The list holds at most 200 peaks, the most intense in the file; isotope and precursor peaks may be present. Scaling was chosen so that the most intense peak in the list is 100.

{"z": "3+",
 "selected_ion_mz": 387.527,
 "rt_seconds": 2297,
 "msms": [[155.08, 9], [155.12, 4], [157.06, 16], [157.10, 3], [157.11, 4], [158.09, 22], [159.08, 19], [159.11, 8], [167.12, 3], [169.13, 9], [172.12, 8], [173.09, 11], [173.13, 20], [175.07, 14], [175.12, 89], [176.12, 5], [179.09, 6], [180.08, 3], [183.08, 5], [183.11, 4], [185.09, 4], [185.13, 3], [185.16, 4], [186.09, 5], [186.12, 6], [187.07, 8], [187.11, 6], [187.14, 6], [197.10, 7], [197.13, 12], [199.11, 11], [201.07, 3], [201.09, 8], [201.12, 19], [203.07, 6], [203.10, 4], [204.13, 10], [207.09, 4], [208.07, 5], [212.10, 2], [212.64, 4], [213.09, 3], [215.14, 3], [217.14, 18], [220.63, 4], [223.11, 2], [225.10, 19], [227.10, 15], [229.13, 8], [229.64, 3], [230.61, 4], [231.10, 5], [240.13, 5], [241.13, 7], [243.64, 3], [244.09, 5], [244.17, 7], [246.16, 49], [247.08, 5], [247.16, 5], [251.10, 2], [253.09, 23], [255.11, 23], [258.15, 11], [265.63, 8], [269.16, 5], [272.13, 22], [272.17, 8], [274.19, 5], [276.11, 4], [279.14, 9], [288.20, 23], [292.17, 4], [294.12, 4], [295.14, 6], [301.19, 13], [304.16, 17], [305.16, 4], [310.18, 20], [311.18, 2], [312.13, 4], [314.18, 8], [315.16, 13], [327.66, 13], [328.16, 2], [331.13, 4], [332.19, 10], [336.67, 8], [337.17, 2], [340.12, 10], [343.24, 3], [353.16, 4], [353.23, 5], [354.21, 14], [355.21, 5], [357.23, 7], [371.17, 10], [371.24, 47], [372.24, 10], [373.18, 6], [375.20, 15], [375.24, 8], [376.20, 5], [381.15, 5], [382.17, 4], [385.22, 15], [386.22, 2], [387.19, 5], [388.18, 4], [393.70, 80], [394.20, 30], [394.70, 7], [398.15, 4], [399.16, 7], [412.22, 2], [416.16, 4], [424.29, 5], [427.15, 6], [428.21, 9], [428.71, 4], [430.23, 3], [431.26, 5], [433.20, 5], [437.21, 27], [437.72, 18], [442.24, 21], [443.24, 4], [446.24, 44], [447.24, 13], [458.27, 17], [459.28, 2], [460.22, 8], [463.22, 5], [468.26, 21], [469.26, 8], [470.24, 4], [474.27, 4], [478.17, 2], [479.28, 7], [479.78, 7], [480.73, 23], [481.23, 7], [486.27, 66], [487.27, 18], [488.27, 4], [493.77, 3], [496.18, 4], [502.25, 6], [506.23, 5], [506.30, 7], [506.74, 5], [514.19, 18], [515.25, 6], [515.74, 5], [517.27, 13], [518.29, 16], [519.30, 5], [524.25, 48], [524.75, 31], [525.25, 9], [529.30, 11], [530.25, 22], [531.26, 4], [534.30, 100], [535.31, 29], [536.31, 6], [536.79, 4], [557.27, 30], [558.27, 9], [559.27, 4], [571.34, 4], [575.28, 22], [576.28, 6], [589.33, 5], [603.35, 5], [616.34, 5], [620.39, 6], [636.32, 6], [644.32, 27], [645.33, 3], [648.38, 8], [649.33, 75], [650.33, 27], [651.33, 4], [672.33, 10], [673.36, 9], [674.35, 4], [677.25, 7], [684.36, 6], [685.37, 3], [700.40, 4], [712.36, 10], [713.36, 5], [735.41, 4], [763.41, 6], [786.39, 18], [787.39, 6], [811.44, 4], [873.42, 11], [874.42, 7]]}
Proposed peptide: LSSSHDYPVR
Confidence: very strong
Close rivals: none in contention
Modified residues: none
Chemical formula: C50H77N15O17
Calculated monoisotopic mass: 1159.5622 Da
Explained intensity: 38%
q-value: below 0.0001
Measured neutral mass: 1159.559 Da
Order not fixed by the main ion series: none
Identified fragments: y1-H2O 157.11; y1-NH3 158.09; a2 173.13; y1 175.12; y1 M+1 176.12; b2-H2O 183.11; y3²⁺ 186.12; b2 201.12; y2 274.19; internal SHD 340.12; y3-H2O 353.23; y3-NH3 354.21; y3 371.24; y3 M+1 372.24; y6²⁺ 393.70; y6²⁺ M+1 394.20; y6²⁺ M+2 394.70; internal HDY 416.16; y7-H2O²⁺ 428.21; y7-H2O²⁺ M+1 428.71; y7²⁺ 437.21; y7²⁺ M+1 437.72; y8²⁺ 480.73; y8²⁺ M+1 481.23; y4-NH3 517.27; y9²⁺ 524.25; y9²⁺ M+1 524.75; y9²⁺ M+2 525.25; y4 534.30; y4 M+1 535.31; y4 M+2 536.31; y5 649.33; y5 M+1 650.33; y5 M+2 651.33; y6 786.39; y6 M+1 787.39; y7 873.42; y7 M+1 874.42

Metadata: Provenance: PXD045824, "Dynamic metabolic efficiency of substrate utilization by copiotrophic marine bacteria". Organisms in this study: Alteromonas macleodii and Ruegeria pomeroyi DSS-3. Experimental condition: strain: DSS-3; material: cells; medium: acetate. The enzyme used for digestion was trypsin. The instrument used was Orbitrap Fusion.